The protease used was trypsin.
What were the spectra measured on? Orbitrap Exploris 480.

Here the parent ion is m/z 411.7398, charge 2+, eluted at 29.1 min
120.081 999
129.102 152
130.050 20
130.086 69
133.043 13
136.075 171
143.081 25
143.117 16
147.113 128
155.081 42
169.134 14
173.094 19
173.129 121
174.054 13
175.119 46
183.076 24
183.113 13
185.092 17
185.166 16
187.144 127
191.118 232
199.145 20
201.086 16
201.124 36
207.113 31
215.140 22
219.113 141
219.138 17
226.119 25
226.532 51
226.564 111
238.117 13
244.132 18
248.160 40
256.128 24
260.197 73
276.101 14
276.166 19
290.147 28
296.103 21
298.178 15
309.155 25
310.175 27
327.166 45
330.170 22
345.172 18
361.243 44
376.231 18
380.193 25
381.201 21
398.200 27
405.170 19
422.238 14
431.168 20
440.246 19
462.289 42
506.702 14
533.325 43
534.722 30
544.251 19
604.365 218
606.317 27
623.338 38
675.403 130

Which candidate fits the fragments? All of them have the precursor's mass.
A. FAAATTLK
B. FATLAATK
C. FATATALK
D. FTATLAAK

Pick A, FAAATTLK. b and y ions matched to peaks: 9 for A, 5 for B, 5 for C and 2 for D.

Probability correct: 99%
Peak identities: Imm-F = 120.081; a2 = 191.118; y6 = 604.365; y1-H2O = 129.102; b2 = 219.113; y7 = 675.403; y1 = 147.113; int TL-CO = 187.144; y2 = 260.197; y1-NH3 = 130.086; y3 = 361.243; y5 = 533.325; y4 = 462.289; b3 = 290.147; int AA = 143.081; int TL = 215.140